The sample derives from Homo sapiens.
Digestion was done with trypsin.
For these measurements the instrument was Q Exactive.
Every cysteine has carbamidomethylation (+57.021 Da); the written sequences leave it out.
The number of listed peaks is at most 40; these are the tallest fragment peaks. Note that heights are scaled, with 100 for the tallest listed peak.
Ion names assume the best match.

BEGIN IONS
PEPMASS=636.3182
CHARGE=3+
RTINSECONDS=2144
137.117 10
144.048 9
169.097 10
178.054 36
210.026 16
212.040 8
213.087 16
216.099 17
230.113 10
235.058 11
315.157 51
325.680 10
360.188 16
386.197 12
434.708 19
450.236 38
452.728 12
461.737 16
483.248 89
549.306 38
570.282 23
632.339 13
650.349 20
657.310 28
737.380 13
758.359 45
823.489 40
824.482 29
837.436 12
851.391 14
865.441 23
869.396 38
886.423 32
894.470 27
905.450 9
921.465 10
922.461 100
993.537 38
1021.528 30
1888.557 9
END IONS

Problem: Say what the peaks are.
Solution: 315.157 -> y(2) | 386.197 -> y(3) | 483.248 -> y(4) | 570.282 -> y(5) | 657.310 -> y(6) | 758.359 -> y(7) | 886.423 -> y(8) | 450.236 -> b(4) | 549.306 -> b(5) | 650.349 -> b(6) | 325.680 -> b(6)++ | 737.380 -> b(7) | 865.441 -> b(8) | 922.461 -> b(9) | 461.737 -> b(9)++ | 1021.528 -> b(10) | 137.117 -> y(1)-H2O | 869.396 -> y(8)-NH3 | 434.708 -> y(8)-H2O++ | 632.339 -> b(6)-H2O | 360.188 -> b(7)-H2O++ | 905.450 -> b(9)-NH3 | 452.728 -> b(9)-H2O++ | 894.470 -> a(9) | 993.537 -> a(10) | 169.097 -> internal PA | 216.099 -> internal SQ | 230.113 -> internal QT

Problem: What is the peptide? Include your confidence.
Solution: R(+10)GPEVTSQGVQTSSPACK(+8)
Probability correct: 99%

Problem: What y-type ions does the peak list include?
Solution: y2, y3, y4, y5, y6, y7 and y8.